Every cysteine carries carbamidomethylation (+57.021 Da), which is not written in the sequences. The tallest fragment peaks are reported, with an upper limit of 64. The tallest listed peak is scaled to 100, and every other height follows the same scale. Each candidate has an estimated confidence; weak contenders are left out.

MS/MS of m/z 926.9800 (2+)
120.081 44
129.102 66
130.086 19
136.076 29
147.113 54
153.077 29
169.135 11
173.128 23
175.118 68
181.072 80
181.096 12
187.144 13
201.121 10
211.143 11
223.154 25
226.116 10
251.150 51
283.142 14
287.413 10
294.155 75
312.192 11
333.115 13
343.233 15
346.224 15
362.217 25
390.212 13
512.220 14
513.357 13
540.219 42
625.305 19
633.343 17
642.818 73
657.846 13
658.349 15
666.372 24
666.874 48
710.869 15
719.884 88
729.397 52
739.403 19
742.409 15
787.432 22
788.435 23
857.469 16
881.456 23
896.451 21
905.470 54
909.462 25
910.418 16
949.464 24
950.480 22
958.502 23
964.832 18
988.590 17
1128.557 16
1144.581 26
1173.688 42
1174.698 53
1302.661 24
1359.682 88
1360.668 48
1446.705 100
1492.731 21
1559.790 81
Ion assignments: 175.118 (y1+), 729.397 (y7+), 857.469 (y8+), 958.502 (y9+), 1144.581 (y10+), 1302.661 (y12+), 1359.682 (y13+), 1446.705 (y14+), 1559.790 (y15+), 181.072 (b1+), 294.155 (b2+), 642.818 (y12-H2O++), 153.077 (a1+)
Assignment: (carb)-HLLSGGTWTQAGQGQLR (0.90)
PTMs: carbamylation on the N-terminus
Precursor mass error: +6.2 ppm
Explained intensity: 37%
Species: Homo sapiens

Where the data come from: Organism of origin: Homo sapiens. Conditions of this sample: run type: fraction series; strain: HEK293; material: cells; dose: 1 mg peptide; fraction: 06. Digestion: trypsin. The data were collected using HCD fragmentation.